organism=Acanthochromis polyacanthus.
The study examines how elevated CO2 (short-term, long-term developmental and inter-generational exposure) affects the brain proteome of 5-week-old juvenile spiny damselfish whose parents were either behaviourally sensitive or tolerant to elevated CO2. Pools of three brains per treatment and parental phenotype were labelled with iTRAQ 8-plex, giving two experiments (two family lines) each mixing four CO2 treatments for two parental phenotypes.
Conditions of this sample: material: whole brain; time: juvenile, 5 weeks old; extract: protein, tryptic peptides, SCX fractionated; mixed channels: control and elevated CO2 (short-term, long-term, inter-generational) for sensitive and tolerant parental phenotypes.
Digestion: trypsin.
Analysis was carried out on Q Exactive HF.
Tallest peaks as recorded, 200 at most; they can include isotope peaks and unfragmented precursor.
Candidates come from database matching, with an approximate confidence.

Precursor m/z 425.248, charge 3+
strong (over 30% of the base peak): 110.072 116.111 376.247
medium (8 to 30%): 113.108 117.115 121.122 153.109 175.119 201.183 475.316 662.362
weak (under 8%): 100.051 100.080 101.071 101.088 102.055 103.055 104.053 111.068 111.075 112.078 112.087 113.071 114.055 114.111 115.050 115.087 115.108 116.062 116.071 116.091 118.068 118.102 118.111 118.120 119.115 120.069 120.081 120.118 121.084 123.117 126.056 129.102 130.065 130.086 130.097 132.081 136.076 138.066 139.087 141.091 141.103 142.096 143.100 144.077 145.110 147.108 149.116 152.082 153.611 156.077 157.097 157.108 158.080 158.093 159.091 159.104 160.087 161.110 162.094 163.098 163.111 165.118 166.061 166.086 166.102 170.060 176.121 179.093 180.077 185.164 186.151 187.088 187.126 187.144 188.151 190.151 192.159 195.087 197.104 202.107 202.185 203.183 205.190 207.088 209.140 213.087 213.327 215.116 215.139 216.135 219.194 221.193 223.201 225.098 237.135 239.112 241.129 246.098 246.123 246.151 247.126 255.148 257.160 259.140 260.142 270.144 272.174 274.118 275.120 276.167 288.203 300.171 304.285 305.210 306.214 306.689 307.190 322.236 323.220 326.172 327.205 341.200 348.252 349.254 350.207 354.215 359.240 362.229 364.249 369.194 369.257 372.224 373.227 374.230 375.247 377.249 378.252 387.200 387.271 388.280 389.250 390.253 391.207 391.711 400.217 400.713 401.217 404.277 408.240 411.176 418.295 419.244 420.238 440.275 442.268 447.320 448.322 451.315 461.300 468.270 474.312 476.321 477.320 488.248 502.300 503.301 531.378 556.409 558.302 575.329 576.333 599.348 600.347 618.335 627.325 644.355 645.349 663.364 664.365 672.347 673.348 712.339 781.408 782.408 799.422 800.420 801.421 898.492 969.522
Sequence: [iTRAQ8plex]-AVHSWLTR (99%)
Modified residues: an iTRAQ 8-plex tag on the N-terminus
Monoisotopic mass: 1272.7246 Da
Intensity explained: 73%
Bonds covered: 7 of 7
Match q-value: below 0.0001
Source protein: Proteasome subunit beta (A0A3Q1GPS8)
Residues: 128-135
Protein's organism: Acanthochromis polyacanthus
Observed mass: 1272.722 Da
Residues the ladder does not order: none
Annotation: 110.072 immonium H, 111.075 immonium H M+1, 112.078 immonium H M+2, 112.087 immonium R-NH3, 113.108 reporter ion, 114.111 reporter ion, 115.108 reporter ion, 116.111 reporter ion, 117.115 reporter ion, 118.102 reporter ion, 118.111 reporter ion, 118.120 reporter ion, 119.115 reporter ion, 120.118 reporter ion, 121.122 reporter ion, 157.108 y1-H2O, 158.093 y1-NH3, 159.091 immonium W, 175.119 y1, 176.121 y1 M+1, 187.144 internal-LT-CO, 197.104 internal-HS-CO, 207.088 internal-HS-H2O, 209.140 internal-VH-CO, 215.139 internal-LT, 225.098 internal-HS, 237.135 internal-VH, 246.123 internal-SW-CO, 247.126 internal-SW-CO M+1, 259.140 y2-NH3, 260.142 y2-NH3 M+1, 272.174 internal-WL-CO, 274.118 internal-SW, 275.120 internal-SW M+1, 276.167 y2, 300.171 internal-WL, 305.210 whole tag, 306.214 whole tag M+1, 306.689 b3(2+), 307.190 b3(2+) M+1, 341.200 b4-H2O(2+), 348.252 a1, 349.254 a1 M+1, 350.207 b4(2+), 369.194 internal-SWL-H2O, 372.224 y3-NH3, 373.227 y3-NH3 M+1, 374.230 y3-NH3 M+2, 376.247 b1, 377.249 b1 M+1, 378.252 b1 M+2, 387.200 internal-SWL, 389.250 y3, 390.253 y3 M+1, 391.207 y6-H2O(2+), 391.711 y6-H2O(2+) M+1, 400.217 y6(2+), 401.217 internal-WLT, 411.176 internal-HSW, 419.244 prec-H2O(3+), 447.320 a2, 448.322 a2 M+1, 475.316 b2, 476.321 b2 M+1, 477.320 b2 M+2, 488.248 internal-SWLT, 558.302 y4-NH3, 575.329 y4, 576.333 y4 M+1, 644.355 y5-H2O, 662.362 y5, 663.364 y5 M+1, 664.365 y5 M+2, 781.408 y6-H2O, 782.408 y6-H2O M+1, 799.422 y6, 800.420 y6 M+1, 801.421 y6 M+2, 898.492 y7